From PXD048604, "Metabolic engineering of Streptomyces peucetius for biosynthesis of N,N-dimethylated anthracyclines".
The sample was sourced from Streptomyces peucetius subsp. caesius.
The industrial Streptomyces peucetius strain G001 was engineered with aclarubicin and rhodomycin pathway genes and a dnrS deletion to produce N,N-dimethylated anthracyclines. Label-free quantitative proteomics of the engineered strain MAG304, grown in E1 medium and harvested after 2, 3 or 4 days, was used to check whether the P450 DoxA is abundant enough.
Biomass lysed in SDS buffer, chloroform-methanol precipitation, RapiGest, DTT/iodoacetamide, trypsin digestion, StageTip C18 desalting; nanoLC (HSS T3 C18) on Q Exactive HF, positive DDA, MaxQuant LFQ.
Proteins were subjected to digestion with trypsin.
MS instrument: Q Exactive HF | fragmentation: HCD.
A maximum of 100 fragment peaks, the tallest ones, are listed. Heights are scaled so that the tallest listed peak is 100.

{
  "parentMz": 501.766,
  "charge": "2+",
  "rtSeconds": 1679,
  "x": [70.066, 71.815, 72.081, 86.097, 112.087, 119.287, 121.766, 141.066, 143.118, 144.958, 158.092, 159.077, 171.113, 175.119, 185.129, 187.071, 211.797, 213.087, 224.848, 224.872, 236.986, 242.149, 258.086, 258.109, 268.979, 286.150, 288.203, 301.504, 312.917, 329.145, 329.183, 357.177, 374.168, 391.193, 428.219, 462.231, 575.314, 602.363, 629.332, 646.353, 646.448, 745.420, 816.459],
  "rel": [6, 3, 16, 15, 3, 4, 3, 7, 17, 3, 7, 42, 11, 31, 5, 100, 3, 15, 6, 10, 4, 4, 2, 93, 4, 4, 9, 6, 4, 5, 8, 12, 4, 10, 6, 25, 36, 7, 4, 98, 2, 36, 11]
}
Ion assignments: 72.081 (immonium V), 86.097 (immonium L/I), 112.087 (immonium R-NH3), 143.118 (internal-AV-CO), 158.092 (y1-NH3), 159.077 (a2), 171.113 (internal-AV), 175.119 (y1), 185.129 (internal-AL), 187.071 (b2), 242.149 (internal-AAV), 258.109 (b3), 286.150 (y2-H2O), 329.183 (a4), 357.177 (b4), 374.168 (y3-NH3), 391.193 (y3), 428.219 (b5), 462.231 (y4), 575.314 (y5), 646.353 (y6), 745.420 (y7), 816.459 (y8)
ID: DAAVALASER
Confidence: confident, 99%
Competing matches: none
PTMs: none | Chemical formula: C41H71N13O16 | Calculated monoisotopic mass: 1001.5142 Da | Matched intensity: 85% | Bond coverage: 7 of 9 | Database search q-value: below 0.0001 | Taxon: Streptomyces peucetius | Neutral mass: 1001.517 Da | Order taken from the database: D1-A2, S8-E9